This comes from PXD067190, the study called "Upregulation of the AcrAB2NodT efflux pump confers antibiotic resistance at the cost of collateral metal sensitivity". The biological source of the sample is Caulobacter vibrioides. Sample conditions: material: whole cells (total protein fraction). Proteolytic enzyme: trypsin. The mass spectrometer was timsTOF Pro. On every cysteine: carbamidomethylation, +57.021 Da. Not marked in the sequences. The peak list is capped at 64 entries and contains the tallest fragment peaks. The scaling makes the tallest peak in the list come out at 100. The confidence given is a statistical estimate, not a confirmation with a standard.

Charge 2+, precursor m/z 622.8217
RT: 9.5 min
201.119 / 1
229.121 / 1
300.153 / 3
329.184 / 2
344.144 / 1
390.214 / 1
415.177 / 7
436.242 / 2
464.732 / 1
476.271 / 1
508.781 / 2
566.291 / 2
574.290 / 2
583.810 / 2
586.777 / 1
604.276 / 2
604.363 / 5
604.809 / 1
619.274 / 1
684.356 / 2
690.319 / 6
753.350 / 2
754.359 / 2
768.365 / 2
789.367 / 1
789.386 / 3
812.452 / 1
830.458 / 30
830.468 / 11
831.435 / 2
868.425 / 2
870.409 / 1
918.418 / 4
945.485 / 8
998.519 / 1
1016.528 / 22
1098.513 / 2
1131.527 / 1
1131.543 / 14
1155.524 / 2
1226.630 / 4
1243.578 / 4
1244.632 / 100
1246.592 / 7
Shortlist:
#1 LDADPEKVTEK	99%
PTMs: none
Elemental formula: C53H89N13O21
Error: -0.6 ppm
Matched intensity: 74%
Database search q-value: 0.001
Organism: Caulobacter vibrioides
Residues the ladder does not order: P5-E6, T9-E10
Ions assigned: 476.27 [y4], 604.36 [y5], 830.46 [y7], 945.49 [y8], 1016.53 [y9], 1131.54 [y10], 566.29 [y10++], 229.12 [b2], 300.15 [b3], 415.18 [b4], 868.43 [b8], 1098.51 [b10], 812.45 [y7-H2O], 464.73 [y8-NH3++], 998.52 [y9-H2O], 1244.63 [precursor], 684.36 [internal-PEKVTE]